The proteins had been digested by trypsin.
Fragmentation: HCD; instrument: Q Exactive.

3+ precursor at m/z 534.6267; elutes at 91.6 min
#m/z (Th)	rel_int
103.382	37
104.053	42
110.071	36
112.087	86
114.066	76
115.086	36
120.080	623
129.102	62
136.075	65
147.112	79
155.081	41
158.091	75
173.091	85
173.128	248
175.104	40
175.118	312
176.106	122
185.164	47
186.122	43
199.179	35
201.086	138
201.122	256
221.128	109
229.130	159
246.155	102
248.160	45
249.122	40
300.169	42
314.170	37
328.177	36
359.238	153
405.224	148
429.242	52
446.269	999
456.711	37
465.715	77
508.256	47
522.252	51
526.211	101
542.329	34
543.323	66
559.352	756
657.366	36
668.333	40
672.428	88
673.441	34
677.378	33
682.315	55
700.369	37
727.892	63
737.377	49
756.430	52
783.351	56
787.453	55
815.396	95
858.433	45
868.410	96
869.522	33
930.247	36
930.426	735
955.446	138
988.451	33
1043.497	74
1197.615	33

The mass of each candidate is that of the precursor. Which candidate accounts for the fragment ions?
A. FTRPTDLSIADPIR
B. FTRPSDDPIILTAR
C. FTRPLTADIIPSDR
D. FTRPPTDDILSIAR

D, peptide FTRPPTDDILSIAR.

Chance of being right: 99%
Fragment matches: R-17 immonium = 112.087 | F immonium = 120.080 | y1-17 = 158.091 | LS-28 internal = 173.128 | y1 = 175.118 | LS internal = 201.122 | a2 = 221.128 | y2-17 = 229.130 | y2 = 246.155 | b2 = 249.122 | b5^2+ = 300.169 | y3 = 359.238 | b3 = 405.224 | y4-17 = 429.242 | y4 = 446.269 | b8-18^2+ = 456.711 | b8^2+ = 465.715 | b9^2+ = 522.252 | PPTDD internal = 526.211 | y5-17 = 542.329 | y5 = 559.352 | y6 = 672.428 | y12^2+ = 677.378 | b6 = 700.369 | y13^2+ = 727.892 | y7 = 787.453 | b7 = 815.396 | b8 = 930.426 | b9 = 1043.497